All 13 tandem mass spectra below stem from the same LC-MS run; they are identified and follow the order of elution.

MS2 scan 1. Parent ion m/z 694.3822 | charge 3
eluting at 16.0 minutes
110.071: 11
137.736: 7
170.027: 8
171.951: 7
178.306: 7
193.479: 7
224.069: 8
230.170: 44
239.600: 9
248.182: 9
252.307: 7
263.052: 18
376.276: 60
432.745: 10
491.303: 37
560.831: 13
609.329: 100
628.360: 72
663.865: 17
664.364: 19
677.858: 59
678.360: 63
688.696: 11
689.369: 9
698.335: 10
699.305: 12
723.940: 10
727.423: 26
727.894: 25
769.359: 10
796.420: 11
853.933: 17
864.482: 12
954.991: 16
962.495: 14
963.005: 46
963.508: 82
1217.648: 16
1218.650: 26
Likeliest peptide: (+229.16)-SK(+229.16)GQENDHVHDK(+229.16) (prob. 0.90)
Modifications: a TMT 6/10/11-plex tag on the N-terminus, a TMT 6/10/11-plex tag on K2 and a TMT 6/10/11-plex tag on K12
Share of listed intensity explained: 57%
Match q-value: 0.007
Observed mass: 2080.125 Da
Fragment matches: 110.071 (imm. H) | 230.170 (intact tag) | 376.276 (y(1)) | 432.745 (y(5)++) | 491.303 (y(2)) | 609.329 (b(7)++) | 628.360 (y(3)) | 677.858 (b(8)++) | 678.360 (b(8)++ isotope) | 688.696 (prec-NH3+++) | 727.423 (y(4)) | 864.482 (y(5)) | 962.495 (y(6)-NH3) | 1217.648 (b(7))

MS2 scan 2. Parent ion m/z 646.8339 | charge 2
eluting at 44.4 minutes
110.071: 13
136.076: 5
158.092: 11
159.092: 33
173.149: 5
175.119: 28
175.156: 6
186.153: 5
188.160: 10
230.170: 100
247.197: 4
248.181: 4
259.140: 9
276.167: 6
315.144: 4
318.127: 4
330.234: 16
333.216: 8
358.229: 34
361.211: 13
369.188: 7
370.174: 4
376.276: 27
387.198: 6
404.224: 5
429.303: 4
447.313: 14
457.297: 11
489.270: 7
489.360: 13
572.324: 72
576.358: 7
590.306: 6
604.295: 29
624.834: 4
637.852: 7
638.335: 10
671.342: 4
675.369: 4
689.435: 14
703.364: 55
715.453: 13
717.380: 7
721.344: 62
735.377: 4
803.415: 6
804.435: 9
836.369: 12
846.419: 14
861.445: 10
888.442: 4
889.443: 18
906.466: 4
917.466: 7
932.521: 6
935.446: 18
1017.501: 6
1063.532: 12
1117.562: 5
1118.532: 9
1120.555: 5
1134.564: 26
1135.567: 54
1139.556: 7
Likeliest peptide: (+229.16)-QVDMWQTR (prob. 0.99)
Modifications: a TMT 6/10/11-plex tag on the N-terminus
Share of listed intensity explained: 56%
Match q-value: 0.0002
Observed mass: 1291.653 Da
Fragment matches: 158.092 (y(1)-NH3) | 159.092 (imm. W) | 175.119 (y(1)) | 230.170 (intact tag) | 259.140 (y(2)-NH3) | 276.167 (y(2)) | 315.144 (int(WQ)) | 318.127 (int(MW)) | 330.234 (a(1)) | 358.229 (b(1)) | 387.198 (y(3)-NH3) | 404.224 (y(3)) | 429.303 (a(2)) | 457.297 (b(2)) | 572.324 (b(3)) | 590.306 (y(4)) | 675.369 (a(4)) | 703.364 (b(4)) | 721.344 (y(5)) | 836.369 (y(6)) | 861.445 (a(5)) | 889.443 (b(5)) | 935.446 (y(7)) | 1017.501 (b(6))

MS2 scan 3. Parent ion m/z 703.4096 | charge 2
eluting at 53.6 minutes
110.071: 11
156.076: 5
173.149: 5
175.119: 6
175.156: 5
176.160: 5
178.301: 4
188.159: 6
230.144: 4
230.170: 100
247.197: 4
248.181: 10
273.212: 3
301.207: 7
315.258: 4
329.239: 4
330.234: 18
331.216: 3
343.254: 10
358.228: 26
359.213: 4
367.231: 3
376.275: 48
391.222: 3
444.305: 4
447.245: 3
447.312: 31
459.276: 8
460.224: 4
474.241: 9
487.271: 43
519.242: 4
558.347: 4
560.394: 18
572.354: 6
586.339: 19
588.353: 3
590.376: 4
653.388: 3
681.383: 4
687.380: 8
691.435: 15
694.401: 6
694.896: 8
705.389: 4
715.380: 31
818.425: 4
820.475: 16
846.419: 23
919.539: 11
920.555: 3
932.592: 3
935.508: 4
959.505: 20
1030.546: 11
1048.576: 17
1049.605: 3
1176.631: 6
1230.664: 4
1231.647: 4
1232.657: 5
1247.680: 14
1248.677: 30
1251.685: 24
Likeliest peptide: (+229.16)-QEVEMLAK(+229.16) (prob. 0.99)
Modifications: a TMT 6/10/11-plex tag on the N-terminus and a TMT 6/10/11-plex tag on K8
Share of listed intensity explained: 66%
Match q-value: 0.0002
Observed mass: 1404.805 Da
Fragment matches: 230.170 (intact tag) | 330.234 (a(1)) | 358.228 (b(1)) | 376.275 (y(1)) | 447.312 (y(2)) | 459.276 (a(2)) | 487.271 (b(2)) | 558.347 (a(3)) | 560.394 (y(3)) | 586.339 (b(3)) | 687.380 (a(4)) | 691.435 (y(4)) | 694.401 (prec-H2O++) | 694.896 (prec-NH3++) | 715.380 (b(4)) | 818.425 (a(5)) | 820.475 (y(5)) | 846.419 (b(5)) | 919.539 (y(6)) | 959.505 (b(6)) | 1030.546 (b(7)) | 1048.576 (y(7))

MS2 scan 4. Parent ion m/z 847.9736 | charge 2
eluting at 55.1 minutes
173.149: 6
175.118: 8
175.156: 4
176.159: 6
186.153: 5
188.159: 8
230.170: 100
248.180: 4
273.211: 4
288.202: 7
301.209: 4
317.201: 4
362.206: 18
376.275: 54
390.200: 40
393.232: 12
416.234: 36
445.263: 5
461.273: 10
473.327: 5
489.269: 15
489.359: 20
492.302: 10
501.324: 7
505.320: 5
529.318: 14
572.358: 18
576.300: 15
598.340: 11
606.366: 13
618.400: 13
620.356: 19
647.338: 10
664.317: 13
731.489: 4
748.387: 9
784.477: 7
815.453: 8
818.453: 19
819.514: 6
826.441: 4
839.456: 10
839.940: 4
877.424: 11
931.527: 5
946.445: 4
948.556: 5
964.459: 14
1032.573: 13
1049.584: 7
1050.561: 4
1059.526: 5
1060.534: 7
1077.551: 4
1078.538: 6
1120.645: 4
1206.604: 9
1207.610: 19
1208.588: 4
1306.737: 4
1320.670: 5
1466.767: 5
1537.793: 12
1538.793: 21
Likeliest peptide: (+229.16)-C(+57.02)VSATESIEIK(+229.16) (prob. 0.99)
Modifications: a TMT 6/10/11-plex tag on the N-terminus, carbamidomethylation on C1 and a TMT 6/10/11-plex tag on K11
Share of listed intensity explained: 47%
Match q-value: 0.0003
Observed mass: 1693.933 Da
Fragment matches: 230.170 (intact tag) | 362.206 (a(1)) | 376.275 (y(1)) | 390.200 (b(1)) | 461.273 (a(2)) | 489.269 (b(2)) | 489.359 (y(2)) | 576.300 (b(3)) | 618.400 (y(3)) | 647.338 (b(4)) | 731.489 (y(4)) | 748.387 (b(5)) | 839.456 (prec-NH3++) | 877.424 (b(6)) | 946.445 (b(7)-H2O) | 964.459 (b(7)) | 1059.526 (b(8)-H2O) | 1077.551 (b(8))

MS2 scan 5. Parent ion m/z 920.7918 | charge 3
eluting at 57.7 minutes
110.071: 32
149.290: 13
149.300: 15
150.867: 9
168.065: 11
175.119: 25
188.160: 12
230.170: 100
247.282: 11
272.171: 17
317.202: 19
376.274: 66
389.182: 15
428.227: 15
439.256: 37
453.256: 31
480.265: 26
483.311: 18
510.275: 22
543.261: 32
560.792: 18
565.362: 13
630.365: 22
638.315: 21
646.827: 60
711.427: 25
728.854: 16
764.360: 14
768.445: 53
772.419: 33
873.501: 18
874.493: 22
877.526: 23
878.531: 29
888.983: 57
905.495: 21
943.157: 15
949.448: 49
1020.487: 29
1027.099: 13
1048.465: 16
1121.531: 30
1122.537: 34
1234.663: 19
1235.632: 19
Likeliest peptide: (+229.16)-GPVLDGHNTGDYALTAGTTAMNAQR (prob. 0.90)
Modifications: a TMT 6/10/11-plex tag on the N-terminus
Share of listed intensity explained: 47%
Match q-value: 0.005
Observed mass: 2759.354 Da
Fragment matches: 110.071 (imm. H) | 175.119 (y(1)) | 230.170 (intact tag) | 453.256 (b(7)++) | 483.311 (b(3)) | 510.275 (b(8)++) | 560.792 (b(9)++) | 638.315 (b(11)-NH3++) | 646.827 (b(11)++) | 711.427 (b(5)) | 768.445 (b(6)) | 905.495 (b(7)) | 949.448 (y(9)) | 1020.487 (y(10)) | 1121.531 (y(11)) | 1122.537 (y(11) isotope)

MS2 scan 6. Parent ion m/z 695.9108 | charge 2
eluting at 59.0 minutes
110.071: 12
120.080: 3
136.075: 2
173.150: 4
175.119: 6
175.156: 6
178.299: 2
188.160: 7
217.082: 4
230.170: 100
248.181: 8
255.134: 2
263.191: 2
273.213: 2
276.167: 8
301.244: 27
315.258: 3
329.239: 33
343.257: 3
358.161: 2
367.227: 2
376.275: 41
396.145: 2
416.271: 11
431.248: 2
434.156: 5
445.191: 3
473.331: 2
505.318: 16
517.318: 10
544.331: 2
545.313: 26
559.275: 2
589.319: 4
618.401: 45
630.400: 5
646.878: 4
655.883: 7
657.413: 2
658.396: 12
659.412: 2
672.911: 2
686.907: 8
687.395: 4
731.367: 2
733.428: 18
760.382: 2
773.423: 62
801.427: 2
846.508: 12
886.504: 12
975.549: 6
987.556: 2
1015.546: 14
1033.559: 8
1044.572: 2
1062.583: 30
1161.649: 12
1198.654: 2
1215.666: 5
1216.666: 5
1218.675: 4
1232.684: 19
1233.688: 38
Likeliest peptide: (+229.16)-VSELDLEK(+229.16) (prob. 0.99)
Modifications: a TMT 6/10/11-plex tag on the N-terminus and a TMT 6/10/11-plex tag on K8
Share of listed intensity explained: 71%
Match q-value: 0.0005
Observed mass: 1389.807 Da
Fragment matches: 217.082 (int(SE)) | 230.170 (intact tag) | 301.244 (a(1)) | 329.239 (b(1)) | 358.161 (int(ELD)) | 376.275 (y(1)) | 416.271 (b(2)) | 445.191 (int(SELD)) | 505.318 (y(2)) | 517.318 (a(3)) | 545.313 (b(3)) | 618.401 (y(3)) | 630.400 (a(4)) | 658.396 (b(4)) | 686.907 (prec-H2O++) | 687.395 (prec-NH3++) | 733.428 (y(4)) | 773.423 (b(5)) | 846.508 (y(5)) | 886.504 (b(6)) | 975.549 (y(6)) | 987.556 (a(7)) | 1015.546 (b(7)) | 1044.572 (y(7)-H2O) | 1062.583 (y(7))

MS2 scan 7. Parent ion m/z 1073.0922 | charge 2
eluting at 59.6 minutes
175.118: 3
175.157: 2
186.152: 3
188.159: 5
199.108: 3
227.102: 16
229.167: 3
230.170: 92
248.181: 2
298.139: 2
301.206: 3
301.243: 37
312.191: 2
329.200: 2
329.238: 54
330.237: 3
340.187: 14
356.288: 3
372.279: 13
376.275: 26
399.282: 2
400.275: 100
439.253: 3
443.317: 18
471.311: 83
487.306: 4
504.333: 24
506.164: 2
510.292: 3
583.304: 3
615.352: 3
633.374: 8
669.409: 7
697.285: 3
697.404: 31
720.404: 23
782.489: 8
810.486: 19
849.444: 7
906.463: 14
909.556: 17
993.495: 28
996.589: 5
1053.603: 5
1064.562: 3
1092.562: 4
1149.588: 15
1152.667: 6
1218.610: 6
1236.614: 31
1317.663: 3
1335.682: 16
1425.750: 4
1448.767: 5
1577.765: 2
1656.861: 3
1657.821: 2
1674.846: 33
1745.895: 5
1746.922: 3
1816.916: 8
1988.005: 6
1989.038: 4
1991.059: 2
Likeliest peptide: (+229.16)-VAAPEIVSGVSGESEQK(+229.16) (prob. 0.99)
Modifications: a TMT 6/10/11-plex tag on the N-terminus and a TMT 6/10/11-plex tag on K17
Share of listed intensity explained: 93%
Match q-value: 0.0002
Observed mass: 2144.170 Da
Fragment matches: 199.108 (int(PE-CO)) | 227.102 (int(PE)) | 230.170 (intact tag) | 298.139 (int(APE)) | 301.243 (a(1)) | 329.238 (b(1)) | 340.187 (int(PEI)) | 372.279 (a(2)) | 376.275 (y(1)) | 400.275 (b(2)) | 439.253 (int(PEIV)) | 443.317 (a(3)) | 471.311 (b(3)) | 487.306 (y(2)-NH3) | 504.333 (y(2)) | 583.304 (int(PEIVSG)) | 615.352 (y(3)-H2O) | 633.374 (y(3)) | 669.409 (a(5)) | 697.404 (b(5)) | 720.404 (y(4)) | 782.489 (a(6)) | 810.486 (b(6)) | 849.444 (y(5)) | 906.463 (y(6)) | 909.556 (b(7)) | 993.495 (y(7)) | 996.589 (b(8)) | 1053.603 (b(9)) | 1064.562 (prec-NH3++) | 1092.562 (y(8)) | 1149.588 (y(9)) | 1152.667 (b(10)) | 1218.610 (y(10)-H2O) | 1236.614 (y(10)) | 1317.663 (y(11)-H2O) | 1335.682 (y(11)) | 1425.750 (b(13)) | 1448.767 (y(12)) | 1656.861 (y(14)-H2O) | 1657.821 (y(14)-NH3) | 1674.846 (y(14)) | 1745.895 (y(15)) | 1816.916 (y(16))

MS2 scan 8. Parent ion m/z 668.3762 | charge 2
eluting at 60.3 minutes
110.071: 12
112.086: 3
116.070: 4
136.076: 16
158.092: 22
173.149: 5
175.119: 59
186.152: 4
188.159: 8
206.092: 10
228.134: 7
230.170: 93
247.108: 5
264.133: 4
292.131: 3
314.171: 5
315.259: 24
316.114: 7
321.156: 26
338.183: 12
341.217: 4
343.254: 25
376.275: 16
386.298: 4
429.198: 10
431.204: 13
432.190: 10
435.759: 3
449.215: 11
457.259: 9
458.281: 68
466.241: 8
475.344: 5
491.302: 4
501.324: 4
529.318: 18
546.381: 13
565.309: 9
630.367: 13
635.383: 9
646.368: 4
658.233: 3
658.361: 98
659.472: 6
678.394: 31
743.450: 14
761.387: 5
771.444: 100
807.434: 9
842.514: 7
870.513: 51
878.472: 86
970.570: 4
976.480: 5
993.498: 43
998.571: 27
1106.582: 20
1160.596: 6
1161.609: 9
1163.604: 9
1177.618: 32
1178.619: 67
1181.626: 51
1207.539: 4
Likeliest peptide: (+229.16)-LDAELVQYR (prob. 0.99)
Modifications: a TMT 6/10/11-plex tag on the N-terminus
Share of listed intensity explained: 73%
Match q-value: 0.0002
Observed mass: 1334.738 Da
Fragment matches: 112.086 (imm. R-NH3) | 136.076 (imm. Y) | 158.092 (y(1)-NH3) | 175.119 (y(1)) | 228.134 (int(VQ)) | 230.170 (intact tag) | 264.133 (int(QY-CO)) | 292.131 (int(QY)) | 314.171 (int(AEL)) | 315.259 (a(1)) | 316.114 (int(DAE)) | 321.156 (y(2)-NH3) | 338.183 (y(2)) | 341.217 (int(LVQ)) | 343.254 (b(1)) | 429.198 (int(DAEL)) | 449.215 (y(3)-NH3) | 458.281 (b(2)) | 466.241 (y(3)) | 501.324 (a(3)) | 529.318 (b(3)) | 565.309 (y(4)) | 630.367 (a(4)) | 658.361 (b(4)) | 678.394 (y(5)) | 743.450 (a(5)) | 771.444 (b(5)) | 807.434 (y(6)) | 842.514 (a(6)) | 870.513 (b(6)) | 878.472 (y(7)) | 970.570 (a(7)) | 976.480 (y(8)-NH3) | 993.498 (y(8)) | 998.571 (b(7))

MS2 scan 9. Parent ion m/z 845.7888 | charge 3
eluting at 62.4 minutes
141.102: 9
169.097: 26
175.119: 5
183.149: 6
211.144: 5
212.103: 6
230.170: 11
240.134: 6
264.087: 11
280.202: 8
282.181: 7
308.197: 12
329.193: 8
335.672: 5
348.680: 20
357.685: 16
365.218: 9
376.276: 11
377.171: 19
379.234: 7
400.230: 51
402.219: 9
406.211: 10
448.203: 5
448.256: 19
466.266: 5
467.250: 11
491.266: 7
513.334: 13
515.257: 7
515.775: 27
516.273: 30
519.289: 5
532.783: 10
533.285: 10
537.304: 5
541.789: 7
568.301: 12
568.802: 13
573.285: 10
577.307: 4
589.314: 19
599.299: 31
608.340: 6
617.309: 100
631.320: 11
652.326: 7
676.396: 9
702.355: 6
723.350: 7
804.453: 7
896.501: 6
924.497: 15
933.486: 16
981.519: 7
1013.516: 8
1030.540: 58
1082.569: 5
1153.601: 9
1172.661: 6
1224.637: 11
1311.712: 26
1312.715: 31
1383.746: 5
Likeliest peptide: (+229.16)-GDGGTPPIGTAAPALPPLAHDAPGR (prob. 0.99)
Modifications: a TMT 6/10/11-plex tag on the N-terminus
Share of listed intensity explained: 70%
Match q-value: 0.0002
Observed mass: 2534.345 Da
Fragment matches: 141.102 (int(AP-CO)) | 169.097 (int(AP)) | 175.119 (y(1)) | 183.149 (int(PI-CO)) | 211.144 (int(PI)) | 230.170 (intact tag) | 240.134 (int(AAP)) | 282.181 (int(PAL)) | 308.197 (int(PPI)) | 329.193 (y(3)) | 365.218 (int(PPIG)) | 379.234 (int(PALP)) | 400.230 (y(4)) | 402.219 (b(2)) | 466.266 (int(PPIGT)) | 467.250 (y(9)++) | 515.257 (y(5)) | 515.775 (y(10)++) | 516.273 (y(10)++ isotope) | 537.304 (int(PPIGTA)) | 589.314 (a(5)) | 599.299 (b(5)-H2O) | 617.309 (b(5)) | 631.320 (int(PPLAHD)) | 723.350 (y(7)) | 896.501 (a(8)) | 924.497 (b(8)) | 933.486 (y(9)) | 981.519 (b(9)) | 1013.516 (y(10)-NH3) | 1030.540 (y(10)) | 1082.569 (b(10)) | 1153.601 (b(11)) | 1224.637 (b(12)) | 1311.712 (y(13)) | 1312.715 (y(13) isotope)

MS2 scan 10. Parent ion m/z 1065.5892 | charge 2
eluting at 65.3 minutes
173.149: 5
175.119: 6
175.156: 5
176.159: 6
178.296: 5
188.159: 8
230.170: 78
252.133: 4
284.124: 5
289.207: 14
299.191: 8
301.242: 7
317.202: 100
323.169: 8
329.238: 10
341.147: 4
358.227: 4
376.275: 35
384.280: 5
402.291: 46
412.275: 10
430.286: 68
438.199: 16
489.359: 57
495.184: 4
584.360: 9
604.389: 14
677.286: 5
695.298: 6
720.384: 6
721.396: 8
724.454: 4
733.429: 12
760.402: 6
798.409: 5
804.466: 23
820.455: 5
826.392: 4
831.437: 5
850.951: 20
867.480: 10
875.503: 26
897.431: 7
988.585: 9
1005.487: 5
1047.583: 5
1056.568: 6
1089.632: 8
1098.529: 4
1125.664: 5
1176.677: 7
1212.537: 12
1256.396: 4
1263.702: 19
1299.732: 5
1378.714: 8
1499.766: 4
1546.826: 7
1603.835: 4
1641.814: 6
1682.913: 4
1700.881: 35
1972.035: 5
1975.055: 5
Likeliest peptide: (+229.16)-SIPGPADSSTLAAEDLK(+229.16) (prob. 0.99)
Modifications: a TMT 6/10/11-plex tag on the N-terminus and a TMT 6/10/11-plex tag on K17
Share of listed intensity explained: 77%
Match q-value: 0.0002
Observed mass: 2129.164 Da
Fragment matches: 230.170 (intact tag) | 252.133 (int(PGP)) | 284.124 (int(PAD)) | 289.207 (a(1)) | 317.202 (b(1)) | 323.169 (int(PGPA)) | 341.147 (int(GPAD)) | 376.275 (y(1)) | 402.291 (a(2)) | 412.275 (b(2)-H2O) | 430.286 (b(2)) | 438.199 (int(PGPAD)) | 489.359 (y(2)) | 584.360 (b(4)) | 604.389 (y(3)) | 733.429 (y(4)) | 804.466 (y(5)) | 850.951 (y(15)++) | 867.480 (b(7)) | 875.503 (y(6)) | 988.585 (y(7)) | 1089.632 (y(8)) | 1176.677 (y(9)) | 1263.702 (y(10)) | 1378.714 (y(11)) | 1546.826 (y(13)) | 1603.835 (y(14)) | 1641.814 (b(15)) | 1700.881 (y(15))

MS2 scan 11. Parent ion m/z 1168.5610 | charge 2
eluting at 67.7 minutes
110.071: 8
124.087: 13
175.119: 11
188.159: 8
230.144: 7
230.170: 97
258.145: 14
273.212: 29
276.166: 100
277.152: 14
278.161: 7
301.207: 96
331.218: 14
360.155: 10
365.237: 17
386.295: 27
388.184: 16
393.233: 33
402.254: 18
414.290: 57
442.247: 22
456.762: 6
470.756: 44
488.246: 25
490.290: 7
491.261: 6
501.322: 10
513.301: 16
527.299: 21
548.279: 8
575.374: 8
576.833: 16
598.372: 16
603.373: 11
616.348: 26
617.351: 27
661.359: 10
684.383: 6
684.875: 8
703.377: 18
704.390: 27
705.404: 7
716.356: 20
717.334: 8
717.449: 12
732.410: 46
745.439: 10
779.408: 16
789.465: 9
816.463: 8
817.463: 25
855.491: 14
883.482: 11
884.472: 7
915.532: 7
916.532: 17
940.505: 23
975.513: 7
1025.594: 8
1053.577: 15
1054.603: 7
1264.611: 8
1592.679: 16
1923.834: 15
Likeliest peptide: (+229.16)-ALPSFPTSEC(+57.02)VSDVEPDTR (prob. 0.90)
Modifications: a TMT 6/10/11-plex tag on the N-terminus and carbamidomethylation on C10
Share of listed intensity explained: 40%
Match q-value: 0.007
Observed mass: 2335.107 Da
Fragment matches: 175.119 (y(1)) | 230.170 (intact tag) | 273.212 (a(1)) | 276.166 (y(2)) | 301.207 (b(1)) | 386.295 (a(2)) | 414.290 (b(2)) | 488.246 (y(4)) | 598.372 (b(4)) | 716.356 (y(6)) | 717.449 (a(5)) | 745.439 (b(5))

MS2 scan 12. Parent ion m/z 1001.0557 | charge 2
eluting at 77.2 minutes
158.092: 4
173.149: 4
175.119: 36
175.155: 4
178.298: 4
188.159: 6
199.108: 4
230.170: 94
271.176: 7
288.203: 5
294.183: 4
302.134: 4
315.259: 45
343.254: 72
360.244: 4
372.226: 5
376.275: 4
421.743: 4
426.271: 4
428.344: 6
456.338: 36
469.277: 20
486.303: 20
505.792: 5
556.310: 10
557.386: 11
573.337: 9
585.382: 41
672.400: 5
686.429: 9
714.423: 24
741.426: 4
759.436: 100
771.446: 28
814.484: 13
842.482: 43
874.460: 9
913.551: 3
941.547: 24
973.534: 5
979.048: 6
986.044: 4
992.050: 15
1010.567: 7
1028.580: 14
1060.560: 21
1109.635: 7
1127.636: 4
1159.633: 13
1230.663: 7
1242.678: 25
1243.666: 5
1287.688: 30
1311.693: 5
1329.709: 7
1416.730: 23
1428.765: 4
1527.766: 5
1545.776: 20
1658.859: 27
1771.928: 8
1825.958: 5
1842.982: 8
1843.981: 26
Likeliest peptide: (+229.16)-LLEEGAVSVDSVSPTLR (prob. 0.99)
Modifications: a TMT 6/10/11-plex tag on the N-terminus
Share of listed intensity explained: 89%
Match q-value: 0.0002
Observed mass: 2000.097 Da
Fragment matches: 158.092 (y(1)-NH3) | 175.119 (y(1)) | 199.108 (int(PT)) | 230.170 (intact tag) | 271.176 (y(2)-NH3) | 288.203 (y(2)) | 302.134 (int(SVD)) | 315.259 (a(1)) | 343.254 (b(1)) | 372.226 (y(3)-NH3) | 428.344 (a(2)) | 456.338 (b(2)) | 469.277 (y(4)-NH3) | 486.303 (y(4)) | 556.310 (y(5)-NH3) | 557.386 (a(3)) | 573.337 (y(5)) | 585.382 (b(3)) | 672.400 (y(6)) | 686.429 (a(4)) | 714.423 (b(4)) | 741.426 (y(7)-H2O) | 759.436 (y(7)) | 771.446 (b(5)) | 814.484 (a(6)) | 842.482 (b(6)) | 874.460 (y(8)) | 913.551 (a(7)) | 941.547 (b(7)) | 973.534 (y(9)) | 992.050 (prec-H2O++) | 1010.567 (b(8)-H2O) | 1028.580 (b(8)) | 1060.560 (y(10)) | 1109.635 (b(9)-H2O) | 1159.633 (y(11)) | 1230.663 (y(12)) | 1242.678 (b(10)) | 1287.688 (y(13)) | 1311.693 (b(11)-H2O) | 1329.709 (b(11)) | 1416.730 (y(14)) | 1428.765 (b(12)) | 1527.766 (y(15)-H2O) | 1545.776 (y(15)) | 1658.859 (y(16))

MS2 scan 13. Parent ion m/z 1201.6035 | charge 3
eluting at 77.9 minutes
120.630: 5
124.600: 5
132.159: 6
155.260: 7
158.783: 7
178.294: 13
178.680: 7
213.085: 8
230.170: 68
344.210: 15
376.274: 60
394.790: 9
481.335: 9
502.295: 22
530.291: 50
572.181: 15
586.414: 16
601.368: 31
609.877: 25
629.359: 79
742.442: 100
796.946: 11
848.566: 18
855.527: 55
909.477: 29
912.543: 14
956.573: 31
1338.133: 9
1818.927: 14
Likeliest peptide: (+229.16)-GGWVLITPDEDDEEPEEEDQEIK(+229.16)DK(+229.16) (prob. 0.90)
Modifications: a TMT 6/10/11-plex tag on the N-terminus, a TMT 6/10/11-plex tag on K23 and a TMT 6/10/11-plex tag on K25
Share of listed intensity explained: 82%
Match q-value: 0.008
Observed mass: 3601.789 Da
Fragment matches: 213.085 (int(PD)) | 230.170 (intact tag) | 344.210 (b(2)) | 376.274 (y(1)) | 502.295 (a(3)) | 530.291 (b(3)) | 572.181 (int(PDEDD)) | 601.368 (y(6)-NH3++) | 609.877 (y(6)++) | 629.359 (b(4)) | 742.442 (b(5)) | 848.566 (y(3)) | 855.527 (b(6)) | 909.477 (y(11)++) | 956.573 (b(7))

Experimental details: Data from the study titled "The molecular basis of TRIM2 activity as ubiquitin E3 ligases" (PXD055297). Species in the dataset: Homo sapiens and Mus musculus. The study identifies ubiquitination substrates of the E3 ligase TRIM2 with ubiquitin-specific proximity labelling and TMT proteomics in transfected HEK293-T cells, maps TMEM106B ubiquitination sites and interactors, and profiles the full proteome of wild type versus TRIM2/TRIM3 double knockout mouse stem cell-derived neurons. Experimental condition: method: TMT isobaric labelling, high pH reversed-phase fractionation, nanoLC-MS/MS DDA; fraction: fraction 10. Cleaved with trypsin. The method of fragmentation was HCD.